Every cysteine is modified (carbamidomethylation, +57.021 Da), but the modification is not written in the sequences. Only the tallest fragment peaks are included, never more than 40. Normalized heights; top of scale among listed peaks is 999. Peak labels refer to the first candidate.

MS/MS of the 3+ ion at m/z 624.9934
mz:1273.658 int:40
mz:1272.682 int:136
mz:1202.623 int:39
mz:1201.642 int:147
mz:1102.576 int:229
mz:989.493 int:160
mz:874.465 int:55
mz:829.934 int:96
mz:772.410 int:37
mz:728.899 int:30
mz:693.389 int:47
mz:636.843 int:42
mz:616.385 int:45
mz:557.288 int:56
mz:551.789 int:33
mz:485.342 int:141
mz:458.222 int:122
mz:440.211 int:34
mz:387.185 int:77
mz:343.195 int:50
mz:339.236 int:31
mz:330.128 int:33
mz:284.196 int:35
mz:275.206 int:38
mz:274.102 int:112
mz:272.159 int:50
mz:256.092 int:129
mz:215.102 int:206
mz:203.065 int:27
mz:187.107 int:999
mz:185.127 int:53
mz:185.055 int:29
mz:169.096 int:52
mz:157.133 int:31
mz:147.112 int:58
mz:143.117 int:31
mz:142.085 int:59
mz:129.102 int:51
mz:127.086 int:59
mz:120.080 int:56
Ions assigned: 147.112 (y1); 275.206 (y2); 485.342 (y4); 616.385 (y5); 874.465 (y7); 989.493 (y8); 1102.576 (y9); 551.789 (y9(2+)); 1201.642 (y10); 1272.682 (y11); 636.843 (y11(2+)); 693.389 (y12(2+)); 728.899 (y13(2+)); 829.934 (y15(2+)); 215.102 (b2); 330.128 (b3); 129.102 (y1-18); 187.107 (a2); 157.133 (internal AL-28); 185.055 (internal DS-18); 185.127 (internal AL); 203.065 (internal DS); 256.092 (internal DSA-18); 272.159 (internal SAL); 274.102 (internal DSA); 284.196 (internal LAV); 339.236 (internal PIK); 343.195 (internal SALA); 387.185 (internal DSAL)
Putative peptide: DVDSALAVLDEEMPIKK
Chance of being right: 99%
Other contenders: none found
PTMs: none
Precursor error: +1.8 ppm
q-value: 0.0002
Neutral mass: 1871.958 Da

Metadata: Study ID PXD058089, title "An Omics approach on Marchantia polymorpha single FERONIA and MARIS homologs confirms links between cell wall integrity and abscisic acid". The specimen is from Marchantia polymorpha. Experimental condition: run type: fraction series; material: thallus with rhizoids; pooled conditions: Tak-1, Tak-2, Mpfer-1, Mpmri-1; extract: strong cation exchange fractionation; fraction: SCX fraction 6. Peptides were produced with trypsin as the protease. Run on Q Exactive Plus, fragmented with HCD.